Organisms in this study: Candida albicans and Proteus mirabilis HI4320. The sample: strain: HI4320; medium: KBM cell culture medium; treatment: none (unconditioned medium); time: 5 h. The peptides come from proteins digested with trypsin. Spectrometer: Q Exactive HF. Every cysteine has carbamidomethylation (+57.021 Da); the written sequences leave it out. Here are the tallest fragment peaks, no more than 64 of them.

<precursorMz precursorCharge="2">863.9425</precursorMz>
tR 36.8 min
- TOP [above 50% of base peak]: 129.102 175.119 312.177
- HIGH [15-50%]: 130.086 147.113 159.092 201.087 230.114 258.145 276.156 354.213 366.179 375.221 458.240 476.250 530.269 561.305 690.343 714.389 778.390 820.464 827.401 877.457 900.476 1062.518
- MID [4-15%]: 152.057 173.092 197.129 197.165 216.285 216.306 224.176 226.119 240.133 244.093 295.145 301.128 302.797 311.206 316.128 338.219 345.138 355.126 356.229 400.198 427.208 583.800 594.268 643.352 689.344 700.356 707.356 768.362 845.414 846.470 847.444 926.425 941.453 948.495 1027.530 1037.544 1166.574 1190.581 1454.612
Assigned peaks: y1 (147.113), y2 (276.156), y3 (375.221), y4 (561.305), y5 (690.343), y6 (827.401), y8 (1027.530), b3 (356.229), b6 (700.356), b8 (900.476), b9 (1037.544), b10 (1166.574), b10^2 (583.800), y1-18 (129.102), y1-17 (130.086), y2-18 (258.145), b2-18 (224.176), b3-18 (338.219), TQD internal (345.138), VHE internal (366.179), W immonium (159.092)
Potential peptides:
1. KLNTQDTVHEWVEK, 99%
PTMs: none | Molecular formula: C76H119N21O25 | Monoisotopic mass: 1725.8686 Da | Precursor mass error: +1.1 ppm | Matched intensity: 39% | Bond coverage: 8 of 13 | From protein: Tyrosine--tRNA ligase (tyrS, B4EWL6) | Position in protein: 94-107 | Precursor neutral mass: 1725.870 Da